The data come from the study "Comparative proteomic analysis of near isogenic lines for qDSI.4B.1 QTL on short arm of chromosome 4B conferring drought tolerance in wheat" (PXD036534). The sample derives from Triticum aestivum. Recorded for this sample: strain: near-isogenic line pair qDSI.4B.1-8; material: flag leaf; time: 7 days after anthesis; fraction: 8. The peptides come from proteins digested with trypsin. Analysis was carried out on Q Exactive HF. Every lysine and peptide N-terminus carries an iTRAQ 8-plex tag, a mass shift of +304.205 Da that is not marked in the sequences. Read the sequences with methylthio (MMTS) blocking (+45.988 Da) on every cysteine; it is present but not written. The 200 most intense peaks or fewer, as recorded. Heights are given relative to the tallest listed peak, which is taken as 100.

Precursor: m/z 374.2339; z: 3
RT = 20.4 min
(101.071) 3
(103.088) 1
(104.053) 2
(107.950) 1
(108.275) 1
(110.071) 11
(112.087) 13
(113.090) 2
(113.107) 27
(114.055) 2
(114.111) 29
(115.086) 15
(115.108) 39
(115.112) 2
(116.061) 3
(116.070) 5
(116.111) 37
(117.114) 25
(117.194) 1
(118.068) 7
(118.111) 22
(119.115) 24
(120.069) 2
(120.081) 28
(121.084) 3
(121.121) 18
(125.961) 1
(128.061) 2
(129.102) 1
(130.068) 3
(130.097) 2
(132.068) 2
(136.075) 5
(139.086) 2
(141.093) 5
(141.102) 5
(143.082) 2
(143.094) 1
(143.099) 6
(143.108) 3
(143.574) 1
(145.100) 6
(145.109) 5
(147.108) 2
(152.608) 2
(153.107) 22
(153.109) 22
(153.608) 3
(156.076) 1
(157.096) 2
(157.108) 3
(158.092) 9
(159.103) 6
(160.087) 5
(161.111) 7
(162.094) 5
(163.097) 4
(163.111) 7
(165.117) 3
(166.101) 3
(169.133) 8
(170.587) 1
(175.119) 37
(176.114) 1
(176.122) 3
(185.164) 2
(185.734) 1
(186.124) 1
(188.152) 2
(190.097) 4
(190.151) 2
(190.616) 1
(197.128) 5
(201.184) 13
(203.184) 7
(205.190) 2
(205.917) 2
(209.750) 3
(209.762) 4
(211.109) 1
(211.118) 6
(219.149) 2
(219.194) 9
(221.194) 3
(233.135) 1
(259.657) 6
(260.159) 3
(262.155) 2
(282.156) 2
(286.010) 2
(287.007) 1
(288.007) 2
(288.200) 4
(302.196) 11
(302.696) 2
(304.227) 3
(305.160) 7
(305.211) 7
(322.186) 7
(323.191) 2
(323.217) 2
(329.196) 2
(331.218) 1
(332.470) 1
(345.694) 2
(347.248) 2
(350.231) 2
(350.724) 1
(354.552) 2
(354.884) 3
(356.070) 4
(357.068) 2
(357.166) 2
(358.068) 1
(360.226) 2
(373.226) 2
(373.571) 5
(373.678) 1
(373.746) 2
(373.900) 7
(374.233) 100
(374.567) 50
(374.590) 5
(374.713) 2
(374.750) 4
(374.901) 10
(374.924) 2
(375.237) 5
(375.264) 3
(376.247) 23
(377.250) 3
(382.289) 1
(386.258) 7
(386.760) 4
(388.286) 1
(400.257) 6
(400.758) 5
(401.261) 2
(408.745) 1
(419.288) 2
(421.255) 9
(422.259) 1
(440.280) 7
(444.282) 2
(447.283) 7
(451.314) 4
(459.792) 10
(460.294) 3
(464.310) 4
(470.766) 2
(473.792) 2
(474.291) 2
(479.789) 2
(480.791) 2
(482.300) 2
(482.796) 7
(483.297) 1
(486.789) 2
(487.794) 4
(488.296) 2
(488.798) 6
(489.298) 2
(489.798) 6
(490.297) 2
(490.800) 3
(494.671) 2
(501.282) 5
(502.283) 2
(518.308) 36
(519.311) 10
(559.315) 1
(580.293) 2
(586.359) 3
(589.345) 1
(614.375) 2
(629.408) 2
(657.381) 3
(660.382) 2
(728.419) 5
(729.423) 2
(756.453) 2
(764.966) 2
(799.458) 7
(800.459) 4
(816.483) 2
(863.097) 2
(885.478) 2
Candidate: AARPVFR
ID confidence: 99%
Mods: only the fixed ones
Chemical formula: C44[13C]7H85N16[15N]O11
Share of listed intensity explained: 54%
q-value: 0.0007
Observed mass: 1119.680 Da
Order taken from the database: none
Peak identities: parent^3+ 374.233; parent^3+ iso1 374.567; reporter 115.108; reporter 116.111; y1 175.119; y4 518.308; reporter 114.111; reporter 113.107; reporter 117.114; reporter 119.115; b1 376.247; reporter 118.111; reporter 121.121; immonium R-NH3 112.087; b3^2+ 302.196; y4 iso1 519.311; y3 421.255; y1-NH3 158.092; b2 447.283; y2-NH3 305.160; y2 322.186; tag ion 305.211; b5^2+ 400.257; y4^2+ 259.657; y4-NH3 501.282; y6-NH3 728.419; b5^2+ iso1 400.758; b3-NH3 586.359; y5-NH3 657.381; b1 iso1 377.250; y1 iso1 176.122; y1-H2O 157.108; y4^2+ iso1 260.159; b3^2+ iso1 302.696; reporter 115.112; y5-NH3^2+ 329.196; b6^2+ 473.792; a2 419.288; b6^2+ iso1 474.291; y2 iso1 323.191; b5^2+ iso2 401.261; immonium R-NH3 iso1 113.090; y4-NH3 iso1 502.283; y6-NH3 iso1 729.423; y3 iso1 422.259; b4^2+ 350.724